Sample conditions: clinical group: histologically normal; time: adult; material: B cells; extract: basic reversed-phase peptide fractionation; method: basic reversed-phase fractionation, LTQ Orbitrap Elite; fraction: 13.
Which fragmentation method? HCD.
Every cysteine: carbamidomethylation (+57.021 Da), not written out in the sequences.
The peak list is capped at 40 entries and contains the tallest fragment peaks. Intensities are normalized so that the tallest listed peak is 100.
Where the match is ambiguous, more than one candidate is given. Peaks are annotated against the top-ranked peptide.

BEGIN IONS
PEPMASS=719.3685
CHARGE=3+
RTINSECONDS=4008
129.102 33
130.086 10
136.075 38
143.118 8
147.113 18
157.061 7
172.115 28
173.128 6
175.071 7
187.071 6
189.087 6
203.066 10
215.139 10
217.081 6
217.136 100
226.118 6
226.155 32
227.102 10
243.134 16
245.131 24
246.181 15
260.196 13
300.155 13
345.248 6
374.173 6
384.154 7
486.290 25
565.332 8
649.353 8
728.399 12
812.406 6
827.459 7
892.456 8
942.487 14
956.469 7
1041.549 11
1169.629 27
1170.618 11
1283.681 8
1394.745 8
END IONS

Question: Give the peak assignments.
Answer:
129.102	y1-H2O
130.086	y1-NH3
136.075	Y immonium
147.113	y1
173.128	y3(2+)
187.071	int(EG)
215.139	int(LE-CO)
217.136	a2
243.134	int(LE)
245.131	b2
246.181	y2
300.155	int(LEG)
345.248	y3
374.173	b3
384.154	int(YGY)
565.332	y5
728.399	y6
827.459	y7
942.487	y8
1041.549	y9
1283.681	y11
1394.745	y12-H2O

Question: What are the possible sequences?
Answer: MLEGLEAENKVDVYGYVVK [0.99]

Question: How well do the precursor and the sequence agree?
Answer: m/z (calc) = 719.3696; error = -1.6 ppm.

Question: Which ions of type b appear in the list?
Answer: b2 and b3.